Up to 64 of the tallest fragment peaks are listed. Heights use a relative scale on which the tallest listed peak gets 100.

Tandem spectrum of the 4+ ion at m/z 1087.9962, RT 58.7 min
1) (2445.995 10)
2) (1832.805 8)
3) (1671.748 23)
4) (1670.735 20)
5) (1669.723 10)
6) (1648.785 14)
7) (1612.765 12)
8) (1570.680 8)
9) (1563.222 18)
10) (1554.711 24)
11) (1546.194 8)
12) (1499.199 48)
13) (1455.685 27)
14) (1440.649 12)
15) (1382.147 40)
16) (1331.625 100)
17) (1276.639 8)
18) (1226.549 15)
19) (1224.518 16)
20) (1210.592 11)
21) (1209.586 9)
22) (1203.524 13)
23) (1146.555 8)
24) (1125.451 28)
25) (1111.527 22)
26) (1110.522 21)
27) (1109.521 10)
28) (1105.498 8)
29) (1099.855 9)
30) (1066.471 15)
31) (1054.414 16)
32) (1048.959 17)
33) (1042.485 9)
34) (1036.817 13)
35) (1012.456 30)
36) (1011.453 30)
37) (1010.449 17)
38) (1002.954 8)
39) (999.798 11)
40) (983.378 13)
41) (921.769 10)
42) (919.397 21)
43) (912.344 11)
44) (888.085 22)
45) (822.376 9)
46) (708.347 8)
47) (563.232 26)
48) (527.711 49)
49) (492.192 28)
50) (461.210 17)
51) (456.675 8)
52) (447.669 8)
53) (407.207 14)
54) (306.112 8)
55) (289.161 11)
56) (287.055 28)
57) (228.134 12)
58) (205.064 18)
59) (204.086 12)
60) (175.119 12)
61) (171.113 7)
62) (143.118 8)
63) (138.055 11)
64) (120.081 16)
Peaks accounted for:
ion	m/z
y1	175.119
y3	407.207
y7	919.397
y8	1066.471
y9	1203.524
y16++	1048.959
y17++	1105.498
y19++	1226.549
y21++	1331.625
y21+++	888.085
y22++	1382.147
y22+++	921.769
y23++	1455.685
y24++	1499.199
y24+++	999.798
y25++	1563.222
y25+++	1042.485
y26++	1612.765
y29+++	1146.555
b2	205.064
b3	306.112
b9	912.344
b10	983.378
b11	1054.414
b12	1125.451
b13	1224.518
y25-NH3++	1554.711
b17-H2O	1669.723
internal-VQ	228.134
immonium F	120.081
Candidate sequences:
1. M[Oxidation]GTSM[Oxidation]VDSAAAAVQSFTPINQIHQHLC[Carbamidomethyl]AFHFYAYDMTR [0.99]
Calculated mass: 4347.9598 Da; Share of listed intensity explained: 53%; Cleavages seen: 19 of 37; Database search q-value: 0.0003; Order not fixed by the main ion series: M1-G2, S4-A9, P18-I19, N20-Q21, H23-F29, Y32-D35, M36-T37
Apparently also in the isolation window: GILGYTEDDVVSTDFVGDNR (2+, m/z 1086.51): b2 171.113, y2 289.161, y4 461.210, y7 822.376, y9 1010.449, y10 1109.521

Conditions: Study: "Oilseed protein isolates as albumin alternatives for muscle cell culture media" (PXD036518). Sample conditions: organism: Brassica napus; material: rapeseed protein isolate; extract: alkaline extraction, acid precipitation, soluble at pH 7.2, ultrafiltration 3 kDa. The protein sample was treated with trypsin for digestion. Which instrument and fragmentation? Orbitrap Exploris 480 and HCD.